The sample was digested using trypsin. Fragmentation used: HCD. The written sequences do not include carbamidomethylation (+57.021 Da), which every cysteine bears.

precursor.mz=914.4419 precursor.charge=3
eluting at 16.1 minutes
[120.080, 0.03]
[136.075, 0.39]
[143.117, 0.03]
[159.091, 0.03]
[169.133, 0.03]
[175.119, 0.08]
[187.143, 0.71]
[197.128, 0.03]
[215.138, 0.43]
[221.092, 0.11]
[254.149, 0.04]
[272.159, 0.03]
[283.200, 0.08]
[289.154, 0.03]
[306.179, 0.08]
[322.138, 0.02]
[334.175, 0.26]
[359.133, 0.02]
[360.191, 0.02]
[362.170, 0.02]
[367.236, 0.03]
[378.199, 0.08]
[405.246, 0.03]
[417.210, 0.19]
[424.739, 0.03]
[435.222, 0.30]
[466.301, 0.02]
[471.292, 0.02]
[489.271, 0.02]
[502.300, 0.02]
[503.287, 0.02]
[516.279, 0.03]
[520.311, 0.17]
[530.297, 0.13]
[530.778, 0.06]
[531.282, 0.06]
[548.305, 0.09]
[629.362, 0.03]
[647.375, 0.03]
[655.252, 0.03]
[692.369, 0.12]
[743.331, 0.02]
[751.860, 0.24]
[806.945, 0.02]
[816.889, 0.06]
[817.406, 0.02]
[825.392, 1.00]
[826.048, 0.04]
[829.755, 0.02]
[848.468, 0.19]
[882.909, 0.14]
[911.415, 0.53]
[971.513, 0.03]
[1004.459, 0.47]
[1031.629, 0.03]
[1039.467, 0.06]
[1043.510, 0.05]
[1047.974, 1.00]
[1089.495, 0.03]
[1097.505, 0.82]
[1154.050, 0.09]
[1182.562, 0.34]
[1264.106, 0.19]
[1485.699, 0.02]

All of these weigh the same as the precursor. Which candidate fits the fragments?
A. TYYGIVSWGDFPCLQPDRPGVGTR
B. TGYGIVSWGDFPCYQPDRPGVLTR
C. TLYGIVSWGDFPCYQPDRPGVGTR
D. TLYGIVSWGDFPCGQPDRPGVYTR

D = TLYGIVSWGDFPCGQPDRPGVYTR.

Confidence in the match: 0.99
Peak annotations:
  1047.97 y18^2
  825.39 y14^2
  1097.51 y19^2
  187.14 a2
  911.42 y16^2
  1004.46 y17^2
  215.14 b2
  136.08 imm Y
  1182.56 y21^2
  435.22 b4
  334.18 internal LYG
  751.86 y13^2
  1264.11 y22^2
  848.47 y7
  417.21 b4-H2O
  520.31 a5
  882.91 y15^2
  530.30 b5-H2O
  692.37 y6
  221.09 internal YG
  548.31 b5
  1154.05 y20^2
  378.20 b3
  175.12 y1
  531.28 y9^2+i
  1039.47 y18-NH3^2
  530.78 y9^2
  816.89 y14-NH3^2
  1043.51 y9-NH3
  254.15 internal PGV
  159.09 imm W
  629.36 b6-H2O
  289.15 y5-H2O^2
  655.25 internal PCGQPD
  120.08 imm F
  197.13 b2-H2O
  647.38 b6
  424.74 y7^2
  360.19 b3-H2O
  1485.70 y13-NH3
  359.13 internal WGD